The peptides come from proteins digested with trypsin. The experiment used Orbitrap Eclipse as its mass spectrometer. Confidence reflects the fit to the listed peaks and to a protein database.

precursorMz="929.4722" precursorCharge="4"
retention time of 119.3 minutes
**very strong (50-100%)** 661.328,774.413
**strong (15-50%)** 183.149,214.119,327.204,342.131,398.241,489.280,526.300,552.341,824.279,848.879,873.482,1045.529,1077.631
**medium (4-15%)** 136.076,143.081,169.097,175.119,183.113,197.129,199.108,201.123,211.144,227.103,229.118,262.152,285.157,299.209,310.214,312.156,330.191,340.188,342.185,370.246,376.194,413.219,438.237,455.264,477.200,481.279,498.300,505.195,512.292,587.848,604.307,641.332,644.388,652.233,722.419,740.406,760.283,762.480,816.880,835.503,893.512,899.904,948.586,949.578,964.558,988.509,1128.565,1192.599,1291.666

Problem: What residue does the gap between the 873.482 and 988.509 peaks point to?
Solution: The residue mass of aspartate (D) is 115.027, which matches the gap of 115.027.

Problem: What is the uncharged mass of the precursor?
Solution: 3713.860 Da, i.e. (m/z − 1.00728) × 4.

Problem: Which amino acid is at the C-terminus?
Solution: R, arginine.

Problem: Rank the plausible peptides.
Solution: {"AAALAQPVILEPIMAVEVTTPEDYM[+15.9949]GDVIGDLNSR": 0.95}

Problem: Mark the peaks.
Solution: 175.119 y1; 262.152 y2; 376.194 y3; 489.280 y4; 604.307 y5; 661.328 y6; 774.413 y7; 873.482 y8; 988.509 y9; 1045.529 y10; 848.879 y15^2+; 143.081 b2; 214.119 b3; 327.204 b4; 398.241 b5; 526.300 b6; 722.419 b8; 835.503 b9; 948.586 b10; 1077.631 b11; 1128.565 y11-64; 816.880 y15-64^2+; 299.209 a4; 370.246 a5; 183.113 int(VT-18); 183.149 int(PI-28); 197.129 int(PV); 199.108 int(TP); 201.123 int(VT); 211.144 int(PI); 227.103 int(EP); 229.118 int(VE); 310.214 int(PVI); 340.188 int(LEP); 342.131 int(PED); 342.185 int(PIM); 413.219 int(PIMA); 505.195 int(PEDY); 512.292 int(PIMAV); 552.341 int(PVILE); 641.332 int(PIMAVE); 652.233 int(PEDYM[+15.9949]); 136.076 imm Y

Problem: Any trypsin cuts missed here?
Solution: Missed sites: 0.

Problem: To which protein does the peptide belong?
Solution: Elongation factor G (fusA, P9WNM7), residues 600 to 634.